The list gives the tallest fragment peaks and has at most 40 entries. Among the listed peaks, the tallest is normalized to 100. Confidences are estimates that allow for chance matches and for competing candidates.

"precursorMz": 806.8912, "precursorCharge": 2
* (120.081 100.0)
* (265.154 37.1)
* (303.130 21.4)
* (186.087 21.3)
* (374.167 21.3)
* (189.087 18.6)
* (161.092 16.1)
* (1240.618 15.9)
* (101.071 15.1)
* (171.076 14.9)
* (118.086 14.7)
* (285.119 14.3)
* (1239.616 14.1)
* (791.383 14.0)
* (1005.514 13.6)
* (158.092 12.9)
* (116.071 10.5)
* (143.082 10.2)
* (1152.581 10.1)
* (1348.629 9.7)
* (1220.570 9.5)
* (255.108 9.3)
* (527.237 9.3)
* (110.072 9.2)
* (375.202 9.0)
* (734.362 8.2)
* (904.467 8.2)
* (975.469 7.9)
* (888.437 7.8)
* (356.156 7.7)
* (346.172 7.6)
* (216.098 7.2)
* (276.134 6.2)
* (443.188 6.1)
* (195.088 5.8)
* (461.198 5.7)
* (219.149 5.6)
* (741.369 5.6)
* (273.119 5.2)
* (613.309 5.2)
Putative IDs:
- STNASFTLGHGFQFV	99%
Monoisotopic mass: 1611.7682 Da
Mass error: -0.2 ppm
Bonds covered: 11 of 14
Protein: Zinc finger protein 281 (ZNF281, Q9Y2X9)
Observed mass: 1611.768 Da
Order not fixed by the main ion series: S1-T2, H10-F12
Peaks accounted for: 101.071 (immonium Q) | 110.072 (immonium H) | 118.086 (y1+) | 120.081 (immonium F) | 158.092 (internal NA-CO) | 161.092 (a2+) | 171.076 (b2-H2O+) | 186.087 (internal NA) | 189.087 (b2+) | 195.088 (internal GH) | 216.098 (internal TN) | 255.108 (internal NAS-H2O) | 265.154 (y2+) | 273.119 (internal NAS) | 276.134 (internal FQ) | 285.119 (b3-H2O+) | 303.130 (b3+) | 346.172 (a4+) | 356.156 (b4-H2O+) | 374.167 (b4+) | 375.202 (y3-H2O+) | 443.188 (b5-H2O+) | 461.198 (b5+) | 734.362 (y6+) | 791.383 (y7+) | 904.467 (y8+) | 1005.514 (y9+) | 1152.581 (y10+) | 1220.570 (b12+) | 1239.616 (y11+) | 1240.618 (y11+ isotope) | 1348.629 (b13+)

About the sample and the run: The sample was taken from Homo sapiens. Sample details: material: cells; method: Q Exactive LC-MS/MS. MS/MS fragmentation: HCD.